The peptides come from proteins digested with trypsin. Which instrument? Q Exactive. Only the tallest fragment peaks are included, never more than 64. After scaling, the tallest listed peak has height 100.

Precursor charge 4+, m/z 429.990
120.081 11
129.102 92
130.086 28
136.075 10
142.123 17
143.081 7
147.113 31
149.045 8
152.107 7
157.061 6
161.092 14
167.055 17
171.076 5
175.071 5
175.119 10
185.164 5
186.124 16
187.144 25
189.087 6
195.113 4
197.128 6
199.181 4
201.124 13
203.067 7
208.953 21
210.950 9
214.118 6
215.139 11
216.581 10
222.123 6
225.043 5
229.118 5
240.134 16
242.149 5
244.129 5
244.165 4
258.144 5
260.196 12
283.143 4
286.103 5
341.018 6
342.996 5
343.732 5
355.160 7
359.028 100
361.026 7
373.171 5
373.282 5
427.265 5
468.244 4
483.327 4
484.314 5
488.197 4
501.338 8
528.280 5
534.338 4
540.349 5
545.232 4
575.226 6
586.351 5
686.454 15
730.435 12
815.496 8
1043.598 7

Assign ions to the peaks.
y1-H2O = 129.102, y1-NH3 = 130.086, y1 = 147.113, y3++ = 187.144, b2-H2O = 197.128, b2 = 215.139, y2 = 260.196, y6++ = 343.732, internal DEK-H2O = 355.160, internal DEK = 373.171, y3 = 373.282, internal GKQL = 427.265, y4-H2O = 483.327, y4-NH3 = 484.314, internal DEKD = 488.197, y4 = 501.338, y10++ = 586.351, y6 = 686.454, y7 = 815.496, y9 = 1043.598

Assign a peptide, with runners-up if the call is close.
LTSDEKDLEGKQLLK 0.99